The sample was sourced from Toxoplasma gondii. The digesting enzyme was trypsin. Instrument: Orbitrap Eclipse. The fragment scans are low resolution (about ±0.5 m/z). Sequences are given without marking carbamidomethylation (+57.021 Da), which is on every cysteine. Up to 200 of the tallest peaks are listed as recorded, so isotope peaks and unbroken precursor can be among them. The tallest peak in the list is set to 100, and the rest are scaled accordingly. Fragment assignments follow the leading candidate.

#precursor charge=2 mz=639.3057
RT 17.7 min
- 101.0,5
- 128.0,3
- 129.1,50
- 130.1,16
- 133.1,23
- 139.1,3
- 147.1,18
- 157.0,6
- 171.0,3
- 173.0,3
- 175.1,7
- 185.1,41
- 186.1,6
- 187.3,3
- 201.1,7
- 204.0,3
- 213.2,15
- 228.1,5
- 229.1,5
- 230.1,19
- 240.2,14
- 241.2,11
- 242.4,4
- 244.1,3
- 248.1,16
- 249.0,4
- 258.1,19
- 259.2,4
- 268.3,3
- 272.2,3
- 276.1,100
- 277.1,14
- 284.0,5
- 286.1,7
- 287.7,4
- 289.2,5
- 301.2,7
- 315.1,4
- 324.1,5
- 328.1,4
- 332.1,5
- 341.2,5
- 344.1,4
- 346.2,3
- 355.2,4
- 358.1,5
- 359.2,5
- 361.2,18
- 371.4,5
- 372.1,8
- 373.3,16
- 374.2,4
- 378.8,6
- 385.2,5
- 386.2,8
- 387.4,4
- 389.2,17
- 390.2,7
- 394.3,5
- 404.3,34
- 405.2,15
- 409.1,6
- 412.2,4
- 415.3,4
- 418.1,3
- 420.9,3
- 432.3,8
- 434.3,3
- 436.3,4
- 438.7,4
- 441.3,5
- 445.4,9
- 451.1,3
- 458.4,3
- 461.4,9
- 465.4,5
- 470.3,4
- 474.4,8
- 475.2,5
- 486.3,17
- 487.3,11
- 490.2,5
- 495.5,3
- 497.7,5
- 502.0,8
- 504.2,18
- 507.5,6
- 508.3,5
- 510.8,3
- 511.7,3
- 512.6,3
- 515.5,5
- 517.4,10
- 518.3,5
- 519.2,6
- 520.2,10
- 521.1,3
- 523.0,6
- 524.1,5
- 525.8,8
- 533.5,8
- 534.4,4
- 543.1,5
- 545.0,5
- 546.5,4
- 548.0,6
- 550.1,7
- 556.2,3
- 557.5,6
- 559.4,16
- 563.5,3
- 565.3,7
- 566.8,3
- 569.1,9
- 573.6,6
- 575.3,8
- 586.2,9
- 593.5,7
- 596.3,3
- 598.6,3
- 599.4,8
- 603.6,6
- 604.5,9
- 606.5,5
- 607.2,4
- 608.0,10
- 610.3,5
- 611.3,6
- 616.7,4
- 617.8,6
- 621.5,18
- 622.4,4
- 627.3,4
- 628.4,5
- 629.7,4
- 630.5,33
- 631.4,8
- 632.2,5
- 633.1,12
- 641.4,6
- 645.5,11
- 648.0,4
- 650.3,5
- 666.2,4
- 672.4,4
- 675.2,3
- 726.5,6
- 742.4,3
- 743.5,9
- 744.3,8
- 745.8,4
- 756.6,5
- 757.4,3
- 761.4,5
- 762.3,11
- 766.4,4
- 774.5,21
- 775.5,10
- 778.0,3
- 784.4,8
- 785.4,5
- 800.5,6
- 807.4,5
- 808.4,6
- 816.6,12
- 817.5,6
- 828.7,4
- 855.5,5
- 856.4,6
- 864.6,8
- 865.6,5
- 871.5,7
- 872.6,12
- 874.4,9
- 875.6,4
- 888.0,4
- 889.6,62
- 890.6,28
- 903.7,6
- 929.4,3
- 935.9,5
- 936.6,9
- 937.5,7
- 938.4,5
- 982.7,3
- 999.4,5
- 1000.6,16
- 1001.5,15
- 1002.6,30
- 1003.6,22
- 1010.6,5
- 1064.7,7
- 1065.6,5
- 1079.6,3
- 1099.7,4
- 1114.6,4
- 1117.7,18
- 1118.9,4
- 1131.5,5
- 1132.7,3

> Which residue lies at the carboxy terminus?
K (lysine).

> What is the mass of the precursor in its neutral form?
By the relation M = (m/z − 1.00728) × 2, M is 1276.597 Da.

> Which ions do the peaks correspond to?
147.1 → y1 +K
404.3 → y3 +KE
517.4 → y4 +I
645.5 → y5 +Q
774.5 → y6 +E
889.6 → y7 +D
445.4 → y7(2+)
1002.6 → y8 +I
1117.7 → y9 +D
559.4 → y9(2+)
389.2 → b3 +CDI
504.2 → b4 +D
761.4 → b6 +EQ
874.4 → b7 +I
1131.5 → b9 +KE
129.1 → y1-H2O
871.5 → y7-H2O
1099.7 → y9-H2O
258.1 → b2-H2O
486.3 → b4-H2O
856.4 → b7-H2O
1114.6 → b9-NH3
133.1 → a1
248.1 → a2
361.2 → a3
276.1 → b2 or y2
630.5 → precursor-H2O(2+)
775.5 → y6+i
890.6 → y7+i
1003.6 → y8+i
1118.9 → y9+i
1132.7 → b9+i

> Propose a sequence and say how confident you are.
CDIDEQIKEK [almost certain, 99%]

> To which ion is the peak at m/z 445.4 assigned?
Identity of m/z 445.4: y7(2+) - the last 7 residues (DEQIKEK), charge 2+.

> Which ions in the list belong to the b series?
b3, b4, b6, b7 and b9.